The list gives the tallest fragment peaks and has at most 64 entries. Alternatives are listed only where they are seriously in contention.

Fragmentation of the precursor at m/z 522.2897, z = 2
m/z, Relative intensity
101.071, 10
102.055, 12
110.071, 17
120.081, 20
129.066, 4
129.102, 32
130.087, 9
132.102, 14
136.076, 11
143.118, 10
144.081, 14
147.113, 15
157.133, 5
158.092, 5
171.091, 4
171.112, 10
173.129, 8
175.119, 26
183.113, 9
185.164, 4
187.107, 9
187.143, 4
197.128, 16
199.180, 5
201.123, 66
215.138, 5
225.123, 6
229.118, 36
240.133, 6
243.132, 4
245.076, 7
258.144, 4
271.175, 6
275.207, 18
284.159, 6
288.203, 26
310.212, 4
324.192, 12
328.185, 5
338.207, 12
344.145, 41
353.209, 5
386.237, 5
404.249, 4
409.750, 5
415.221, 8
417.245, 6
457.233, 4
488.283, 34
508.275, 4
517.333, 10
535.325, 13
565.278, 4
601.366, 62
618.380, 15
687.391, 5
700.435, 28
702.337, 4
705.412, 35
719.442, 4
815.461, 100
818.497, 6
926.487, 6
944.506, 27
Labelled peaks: 102.055 is imm. E, 158.092 is y1-17, 175.119 is y1, 201.123 is a2, 215.138 is EL-28 internal, 225.123 is EL-18 internal, 229.118 is b2, 243.132 is EL internal, 245.076 is ED internal, 271.175 is y2-17, 288.203 is y2, 328.185 is DVI internal, 344.145 is b3, 417.245 is y3, 457.233 is EDVI internal, 488.283 is y4, 601.366 is y5, 700.435 is y6, 815.461 is y7, 926.487 is y8-18, 944.506 is y8
Best candidate: VEDVIAELR, probability 0.99
PTMs: none
Chemical formula: C45H78N12O16
Calculated monoisotopic mass: 1042.5659 Da
Error: -1.0 ppm
Share of listed intensity explained: 55%
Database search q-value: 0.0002
From protein: ATP-binding cassette sub-family G member 8 (Abcg8, Q9DBM0)
Position in protein: 189-197
Order not fixed by the main ion series: none

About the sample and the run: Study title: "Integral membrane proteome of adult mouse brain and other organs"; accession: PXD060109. Taxon: Mus musculus. Conditions of this sample: genotype: wild type; material: intestine; extract: integral membrane fraction (carbonate-extracted); time: adult. Protein cleavage by trypsin.